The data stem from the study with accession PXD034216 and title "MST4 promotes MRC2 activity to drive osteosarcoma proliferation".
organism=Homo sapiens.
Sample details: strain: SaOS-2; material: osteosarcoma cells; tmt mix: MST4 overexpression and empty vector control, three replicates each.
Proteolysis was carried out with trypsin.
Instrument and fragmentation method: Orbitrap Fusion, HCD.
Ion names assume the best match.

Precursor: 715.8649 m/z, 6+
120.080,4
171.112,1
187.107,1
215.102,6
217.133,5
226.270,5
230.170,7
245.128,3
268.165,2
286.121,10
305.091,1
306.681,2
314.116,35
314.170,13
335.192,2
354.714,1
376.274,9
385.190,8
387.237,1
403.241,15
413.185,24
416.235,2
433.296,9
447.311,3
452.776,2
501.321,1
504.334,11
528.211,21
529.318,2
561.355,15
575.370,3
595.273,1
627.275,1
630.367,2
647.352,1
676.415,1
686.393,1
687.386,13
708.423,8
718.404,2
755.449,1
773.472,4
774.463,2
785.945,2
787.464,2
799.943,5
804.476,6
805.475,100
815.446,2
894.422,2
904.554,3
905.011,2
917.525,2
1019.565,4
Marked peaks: immonium F 120.080 | tag ion 230.170 | y1 376.274 | y6++ 387.237 | b2 416.235 | y2 433.296 | a3 501.321 | y3 504.334 | b3 529.318 | y4 575.370 | b4 630.367 | y5 676.415 | b5 687.386 | y6 773.472 | b12++ 799.943 | b14++ 905.011 | y8 917.525
Best candidate: [TMT6plex]-EGITGPPADSSK[TMT6plex]PIGPDDAIDALSSDFTC[Carbamidomethyl]GSPTAAGK[TMT6plex] (0.90)
Formula: C176[13C]12H300N43[15N]3O65S | Calculated monoisotopic mass: 4289.1618 Da | Mass error: -3.7 ppm | Matched intensity: 21% | Bond coverage: 13 of 36 | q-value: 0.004 | Source protein: Calpastatin (CAST, P20810) | Residues: 213-249 | Organism: Homo sapiens | Observed mass: 4289.146 Da | Order taken from the database: E1-G2, P6-K12, P13-I14, G15-C29, G30-S31